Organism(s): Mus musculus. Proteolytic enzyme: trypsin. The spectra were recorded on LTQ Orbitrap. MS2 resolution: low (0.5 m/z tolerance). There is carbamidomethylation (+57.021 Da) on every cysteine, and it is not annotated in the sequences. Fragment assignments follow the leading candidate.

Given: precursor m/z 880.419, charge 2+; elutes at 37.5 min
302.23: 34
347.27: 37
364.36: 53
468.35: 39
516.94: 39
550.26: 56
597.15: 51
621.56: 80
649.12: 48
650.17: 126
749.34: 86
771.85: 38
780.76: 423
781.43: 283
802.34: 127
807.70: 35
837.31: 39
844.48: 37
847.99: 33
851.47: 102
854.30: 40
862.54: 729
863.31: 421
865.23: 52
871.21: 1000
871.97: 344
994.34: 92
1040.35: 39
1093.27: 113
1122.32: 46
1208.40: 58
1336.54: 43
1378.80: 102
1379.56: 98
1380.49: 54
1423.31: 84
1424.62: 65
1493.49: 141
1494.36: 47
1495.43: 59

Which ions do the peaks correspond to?
y4 = 550.26 | y8 = 994.34 | y9 +V = 1093.27 | y10 +D = 1208.40 | y11 +Q = 1336.54 | y12 +S = 1423.31 | y13^2+ +H = 780.76 | b9 = 1040.35 | y13-H2O^2+ = 771.85 | b6-H2O = 649.12 | b6-NH3 = 650.17 | b7-NH3 = 749.34 | b10-NH3 = 1122.32 | b13-NH3 = 1493.49 | prec-H2O^2+ = 871.21 | b13-NH3 iso1 = 1494.36

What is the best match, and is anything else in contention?
1. QAHSQDVNCVAWNPK[+6.0201] (high, 99%)

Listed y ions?
y4, y8, y9, y10, y11, y12 and y13.

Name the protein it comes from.
Probable cytosolic iron-sulfur protein assembly protein CIAO1 (Ciao1, Q99KN2), residues 300 to 314.